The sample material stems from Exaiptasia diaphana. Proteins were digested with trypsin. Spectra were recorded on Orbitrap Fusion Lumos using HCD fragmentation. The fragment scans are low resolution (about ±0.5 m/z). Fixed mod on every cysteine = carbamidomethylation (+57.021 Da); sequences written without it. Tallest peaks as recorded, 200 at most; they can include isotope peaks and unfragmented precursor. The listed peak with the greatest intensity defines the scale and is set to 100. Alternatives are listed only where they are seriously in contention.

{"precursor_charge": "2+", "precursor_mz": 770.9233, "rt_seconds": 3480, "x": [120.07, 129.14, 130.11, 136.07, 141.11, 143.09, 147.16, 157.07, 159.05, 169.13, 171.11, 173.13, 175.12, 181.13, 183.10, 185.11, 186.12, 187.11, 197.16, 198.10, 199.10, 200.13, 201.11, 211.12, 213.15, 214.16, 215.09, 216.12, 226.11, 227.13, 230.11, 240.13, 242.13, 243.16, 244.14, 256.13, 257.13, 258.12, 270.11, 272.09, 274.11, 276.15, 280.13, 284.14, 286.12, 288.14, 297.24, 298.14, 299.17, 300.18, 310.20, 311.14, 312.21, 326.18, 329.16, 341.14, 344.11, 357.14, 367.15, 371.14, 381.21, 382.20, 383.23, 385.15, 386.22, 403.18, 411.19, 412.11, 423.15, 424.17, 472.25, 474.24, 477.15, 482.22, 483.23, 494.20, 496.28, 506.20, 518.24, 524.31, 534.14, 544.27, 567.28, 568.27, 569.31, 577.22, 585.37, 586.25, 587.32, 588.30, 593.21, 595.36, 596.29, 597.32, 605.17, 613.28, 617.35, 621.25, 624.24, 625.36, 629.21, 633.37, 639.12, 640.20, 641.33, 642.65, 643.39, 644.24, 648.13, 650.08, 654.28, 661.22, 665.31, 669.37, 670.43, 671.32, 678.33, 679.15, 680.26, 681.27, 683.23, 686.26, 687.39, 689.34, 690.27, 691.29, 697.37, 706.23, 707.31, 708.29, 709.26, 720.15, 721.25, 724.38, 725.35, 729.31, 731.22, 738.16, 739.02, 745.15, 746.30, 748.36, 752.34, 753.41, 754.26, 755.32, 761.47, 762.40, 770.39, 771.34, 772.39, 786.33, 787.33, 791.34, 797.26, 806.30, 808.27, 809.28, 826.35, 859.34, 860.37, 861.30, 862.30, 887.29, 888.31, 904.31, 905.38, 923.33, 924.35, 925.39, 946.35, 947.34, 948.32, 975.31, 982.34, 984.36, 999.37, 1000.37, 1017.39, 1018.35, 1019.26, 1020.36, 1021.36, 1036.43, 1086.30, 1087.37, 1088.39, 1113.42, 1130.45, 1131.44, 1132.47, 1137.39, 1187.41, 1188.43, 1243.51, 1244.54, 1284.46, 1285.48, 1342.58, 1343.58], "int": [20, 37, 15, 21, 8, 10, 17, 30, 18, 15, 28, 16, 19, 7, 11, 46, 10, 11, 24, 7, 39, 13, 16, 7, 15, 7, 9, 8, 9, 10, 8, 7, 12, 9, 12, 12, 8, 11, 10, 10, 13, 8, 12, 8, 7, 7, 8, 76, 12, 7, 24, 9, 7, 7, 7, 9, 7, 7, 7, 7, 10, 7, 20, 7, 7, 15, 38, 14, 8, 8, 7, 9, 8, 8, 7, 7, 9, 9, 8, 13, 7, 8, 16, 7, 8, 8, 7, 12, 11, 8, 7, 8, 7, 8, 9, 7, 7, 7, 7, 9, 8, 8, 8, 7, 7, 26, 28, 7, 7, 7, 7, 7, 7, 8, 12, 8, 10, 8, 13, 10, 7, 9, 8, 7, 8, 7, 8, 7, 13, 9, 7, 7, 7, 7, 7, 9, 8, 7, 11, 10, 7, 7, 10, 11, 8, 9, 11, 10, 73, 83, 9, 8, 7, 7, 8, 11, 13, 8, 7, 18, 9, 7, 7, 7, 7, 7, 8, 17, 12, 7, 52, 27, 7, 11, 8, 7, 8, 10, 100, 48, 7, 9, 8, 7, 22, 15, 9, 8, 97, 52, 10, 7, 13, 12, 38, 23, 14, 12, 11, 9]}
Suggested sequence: TPVIIASNNLDEVR [firm, 99%]
Molecular formula: C66H113N19O23
Monoisotopic mass: 1539.8257 Da
Mass error: +4.1 ppm
Explained intensity: 34%
Cleavages seen: 11 of 13
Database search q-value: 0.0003
Source protein: Uncharacterized protein (A0A913YQY9)
Protein positions: 358-371
Taxon: Exaiptasia diaphana
Residues the ladder does not order: T1-P2, N9-L10
Assignments: {"1017.39": "y9", "1130.45": "y10", "298.14": "b3", "946.35": "y8", "1131.44": "y10 isotope", "1018.35": "y9 isotope", "199.10": "b2", "1243.51": "y11", "411.19": "b4", "157.07": "y1-H2O", "171.11": "a2", "947.34": "y8 isotope", "1244.54": "y11 isotope", "175.12": "y1", "859.34": "y7", "567.28": "a6", "403.18": "y3", "412.11": "b4 isotope", "524.31": "b5", "274.11": "y2", "256.13": "y2-H2O", "280.13": "b3-H2O", "1342.58": "y12", "1000.37": "y9-NH3", "745.15": "y6", "270.11": "a3", "496.28": "a5", "860.37": "y7 isotope", "1343.58": "y12 isotope", "506.20": "b5-H2O", "1113.42": "y10-NH3", "999.37": "y9-H2O", "518.24": "y4", "595.36": "b6", "577.22": "b6-H2O", "385.15": "y3-H2O", "654.28": "a7"}